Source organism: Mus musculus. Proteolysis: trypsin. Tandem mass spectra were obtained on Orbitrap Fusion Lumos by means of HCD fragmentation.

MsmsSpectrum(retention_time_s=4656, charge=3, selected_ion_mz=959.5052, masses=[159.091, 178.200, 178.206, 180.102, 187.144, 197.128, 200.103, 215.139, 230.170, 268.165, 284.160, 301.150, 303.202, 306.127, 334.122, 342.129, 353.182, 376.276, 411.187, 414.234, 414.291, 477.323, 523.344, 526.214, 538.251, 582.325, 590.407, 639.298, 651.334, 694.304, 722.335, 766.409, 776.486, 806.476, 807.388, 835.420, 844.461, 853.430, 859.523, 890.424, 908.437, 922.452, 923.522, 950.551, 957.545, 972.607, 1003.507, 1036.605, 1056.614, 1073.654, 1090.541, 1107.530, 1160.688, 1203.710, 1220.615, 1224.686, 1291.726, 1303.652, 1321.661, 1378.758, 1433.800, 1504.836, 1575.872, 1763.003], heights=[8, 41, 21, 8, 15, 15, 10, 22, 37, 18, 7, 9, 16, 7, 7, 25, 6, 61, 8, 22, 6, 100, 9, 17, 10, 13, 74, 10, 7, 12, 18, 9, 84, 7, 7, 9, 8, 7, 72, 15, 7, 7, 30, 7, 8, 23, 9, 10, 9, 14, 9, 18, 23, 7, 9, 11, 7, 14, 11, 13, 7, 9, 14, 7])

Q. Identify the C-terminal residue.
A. That is lysine (K).

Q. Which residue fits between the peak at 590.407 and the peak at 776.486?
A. The residue matching the gap of 186.079 is tryptophan (W), residue mass 186.079.

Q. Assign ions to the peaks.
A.
  477.323 y2+
  776.486 y4+
  590.407 y3+
  859.523 y5-CH4SO+
  376.276 y1+
  230.170 intact tag
  923.522 y5+
  342.129 internal-PED
  1160.688 y8-CH4SO+
  972.607 y6-CH4SO+
  215.139 b2+
  414.234 b4+
  268.165 b3-H2O+
  1107.530 b11+
  526.214 internal-PSPED
  197.128 b2-H2O+
  187.144 a2+
  1073.654 y7-CH4SO+
  1303.652 b13-H2O+
  582.325 b6+
  1378.758 y10-CH4SO+
  1321.661 b13+
  1224.686 y8+
  1036.605 y6+
  200.103 internal-AQ
  639.298 internal-PSPEDL
  301.150 internal-TAQ
  1220.615 b12+
  766.409 b8+
  159.091 W immonium
  411.187 internal-PSPE
  306.127 internal-M(+15.99)W-CO
  334.122 internal-M(+15.99)W
  1291.726 y9-CH4SO+
  353.182 internal-PAPS

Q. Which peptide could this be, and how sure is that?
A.
#1 LTAQPAPSPEDLTLSMSTIM(+15.99)WLTK(+229.16) (confidence 99%)

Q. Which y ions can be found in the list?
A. y1, y2, y3, y4, y5, y6 and y8.

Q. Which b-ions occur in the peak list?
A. b2, b4, b6, b8, b11, b12 and b13.

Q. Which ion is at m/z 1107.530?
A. The signal at m/z 1107.530 corresponds to b11+, namely the first 11 residues (LTAQPAPSPED), charge 1+.

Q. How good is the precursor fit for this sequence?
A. Compared with the calculated m/z (959.5044), the error amounts to +0.8 ppm.